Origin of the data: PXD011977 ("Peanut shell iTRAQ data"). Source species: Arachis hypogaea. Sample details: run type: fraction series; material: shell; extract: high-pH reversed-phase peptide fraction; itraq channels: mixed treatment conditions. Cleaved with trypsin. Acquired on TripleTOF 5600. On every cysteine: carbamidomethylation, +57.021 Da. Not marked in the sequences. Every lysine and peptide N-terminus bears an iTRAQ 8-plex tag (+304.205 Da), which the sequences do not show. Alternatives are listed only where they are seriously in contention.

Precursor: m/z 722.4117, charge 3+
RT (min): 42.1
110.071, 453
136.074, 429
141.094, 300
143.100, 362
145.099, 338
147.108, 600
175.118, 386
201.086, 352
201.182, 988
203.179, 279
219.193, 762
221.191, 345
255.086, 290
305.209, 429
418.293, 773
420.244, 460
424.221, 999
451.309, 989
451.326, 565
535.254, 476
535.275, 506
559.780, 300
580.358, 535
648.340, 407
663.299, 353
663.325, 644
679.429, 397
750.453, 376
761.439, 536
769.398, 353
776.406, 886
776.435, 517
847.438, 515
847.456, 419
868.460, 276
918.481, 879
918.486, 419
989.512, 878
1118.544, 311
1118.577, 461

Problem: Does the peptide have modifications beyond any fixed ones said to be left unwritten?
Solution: Yep: deamidation on N1.

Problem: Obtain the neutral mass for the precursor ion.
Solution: In daltons, 2164.213, from (m/z − 1.00728) × 3.

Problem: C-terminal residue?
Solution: It is lysine (K).

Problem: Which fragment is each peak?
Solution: 420.244: b1, 451.326: y1, 535.275: b2, 580.358: y2, 663.325: b4, 679.429: y3, 750.453: y4, 776.406: b5, 847.438: b6, 918.481: b7, 989.512: b8, 1118.577: b9

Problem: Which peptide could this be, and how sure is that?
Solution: N(+0.98)DAGLAAAELALAVEK [confident]

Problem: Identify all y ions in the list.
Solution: y1, y2, y3 and y4.